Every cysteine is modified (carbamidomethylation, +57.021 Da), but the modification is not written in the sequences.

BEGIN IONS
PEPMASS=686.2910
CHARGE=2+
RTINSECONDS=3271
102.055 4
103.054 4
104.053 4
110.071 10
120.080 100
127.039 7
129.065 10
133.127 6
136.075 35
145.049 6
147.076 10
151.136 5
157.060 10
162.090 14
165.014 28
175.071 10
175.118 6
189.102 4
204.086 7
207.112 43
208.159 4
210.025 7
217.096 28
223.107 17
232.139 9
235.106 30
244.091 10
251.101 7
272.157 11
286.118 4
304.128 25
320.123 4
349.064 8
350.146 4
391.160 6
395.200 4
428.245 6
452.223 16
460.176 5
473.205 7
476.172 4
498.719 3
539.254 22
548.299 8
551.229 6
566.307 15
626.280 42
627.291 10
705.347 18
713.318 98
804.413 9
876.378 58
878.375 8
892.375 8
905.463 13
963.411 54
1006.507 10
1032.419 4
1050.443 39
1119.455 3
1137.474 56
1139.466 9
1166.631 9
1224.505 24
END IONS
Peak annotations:
175.118,y1 +R
232.139,y2 +G
395.200,y3 +Y
452.223,y4 +G
539.254,y5 +S
626.280,y6 +S
713.318,y7 +S
876.378,y8 +Y
963.411,y9 +S
1050.443,y10 +S
1137.474,y11 +S
1224.505,y12 +S
235.106,b2 +FS
473.205,y9-H2O^2+
1119.455,y11-H2O
217.096,b2-H2O
304.128,b3-H2O
391.160,b4-H2O
207.112,a2
147.076,internal-SS-CO
157.060,internal-SS-H2O
175.071,internal-SS
223.107,internal-SY-CO
251.101,internal-SY
120.080,imm. F
136.075,imm. Y
Top candidate: FSSSSYSSSGYGR (prob. 0.99)
PTMs: none | Molecular formula: C58H82N16O23 | Calculated monoisotopic mass: 1370.5739 Da | Share of listed intensity explained: 72% | Protein: Plectin (PLEC, Q15149) | Protein's organism: Homo sapiens | Precursor neutral mass: 1370.567 Da

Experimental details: The sample originates from Homo sapiens. Sample conditions: material: cultured cells; method: SILAC triplex (light, medium, heavy), Q Exactive HCD DDA; mixed cell types: embryonic stem cells, embryonic stem cell-derived MSC, bone marrow-derived MSC; extract: nuclear protein fraction; fraction: 11. Fragmentation | HCD.